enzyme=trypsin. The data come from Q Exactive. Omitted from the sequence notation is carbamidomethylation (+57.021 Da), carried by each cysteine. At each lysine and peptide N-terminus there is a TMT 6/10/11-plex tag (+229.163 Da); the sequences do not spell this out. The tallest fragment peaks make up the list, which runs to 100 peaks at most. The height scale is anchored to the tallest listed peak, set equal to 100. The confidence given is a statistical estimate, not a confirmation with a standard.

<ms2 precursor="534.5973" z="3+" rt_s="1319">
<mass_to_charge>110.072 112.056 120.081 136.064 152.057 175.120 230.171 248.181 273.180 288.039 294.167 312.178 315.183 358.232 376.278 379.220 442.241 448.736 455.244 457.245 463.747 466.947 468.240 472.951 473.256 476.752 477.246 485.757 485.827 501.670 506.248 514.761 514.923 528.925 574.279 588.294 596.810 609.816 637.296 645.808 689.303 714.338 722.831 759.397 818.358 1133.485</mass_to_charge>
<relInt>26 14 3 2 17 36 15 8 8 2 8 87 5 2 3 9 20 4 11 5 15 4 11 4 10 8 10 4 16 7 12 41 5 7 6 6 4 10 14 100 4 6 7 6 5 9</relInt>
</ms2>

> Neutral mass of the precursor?
Taking the proton mass 1.00728 off the m/z and then multiplying by 3 gives 1600.770 Da.

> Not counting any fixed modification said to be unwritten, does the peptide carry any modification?
Modifications to report: none.

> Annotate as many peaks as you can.
175.120 y1+, 312.178 y2+, 574.279 y4+, 689.303 y5+, 358.232 b1+, 473.256 b2+, 315.183 b3++, 457.245 b5++, 514.761 b6++, 588.294 b7++, 645.808 b8++, 714.338 b9++, 294.167 y2-H2O+, 455.244 b2-H2O+, 759.397 b4-NH3+, 448.736 b5-NH3++, 506.248 b6-NH3++, 637.296 b8-NH3++, 528.925 precursor-NH3+++, 110.072 Imm-H, 120.081 Imm-F, 230.171 cleaved tag

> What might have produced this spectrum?
1) QDRFHDFDHR (prob. 99%)

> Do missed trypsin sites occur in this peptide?
After R3; 1 in total.